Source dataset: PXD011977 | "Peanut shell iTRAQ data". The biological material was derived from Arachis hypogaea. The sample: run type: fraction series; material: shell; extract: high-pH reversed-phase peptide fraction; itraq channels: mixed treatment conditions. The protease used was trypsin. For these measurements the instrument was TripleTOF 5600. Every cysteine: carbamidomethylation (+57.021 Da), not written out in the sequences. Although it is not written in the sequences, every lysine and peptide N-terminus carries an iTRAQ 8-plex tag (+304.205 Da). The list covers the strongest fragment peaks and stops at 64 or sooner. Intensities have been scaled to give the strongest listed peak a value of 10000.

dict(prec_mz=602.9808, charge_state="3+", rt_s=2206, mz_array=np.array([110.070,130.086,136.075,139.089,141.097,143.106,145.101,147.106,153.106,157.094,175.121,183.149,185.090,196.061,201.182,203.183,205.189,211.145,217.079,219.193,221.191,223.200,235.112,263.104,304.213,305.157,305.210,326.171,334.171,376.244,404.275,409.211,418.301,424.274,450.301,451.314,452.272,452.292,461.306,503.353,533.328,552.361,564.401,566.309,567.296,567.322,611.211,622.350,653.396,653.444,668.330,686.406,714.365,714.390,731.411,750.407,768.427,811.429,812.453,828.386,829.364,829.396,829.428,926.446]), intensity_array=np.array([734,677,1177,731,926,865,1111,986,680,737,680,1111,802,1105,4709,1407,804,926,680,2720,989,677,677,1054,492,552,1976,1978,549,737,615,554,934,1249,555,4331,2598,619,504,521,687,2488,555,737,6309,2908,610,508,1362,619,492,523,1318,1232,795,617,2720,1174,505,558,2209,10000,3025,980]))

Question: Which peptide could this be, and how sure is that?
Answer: FDFDPLDTTK (confidence 99%)

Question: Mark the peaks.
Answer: 305.21 = tag ion, 326.17 = internal-DPL, 424.27 = a1, 451.31 = y1, 452.27 = b1, 552.36 = y2, 567.30 = b2, 653.40 = y3, 714.37 = b3, 750.41 = y4-H2O, 768.43 = y4, 829.40 = b4, 926.45 = b5

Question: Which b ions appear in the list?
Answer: b1, b2, b3, b4 and b5.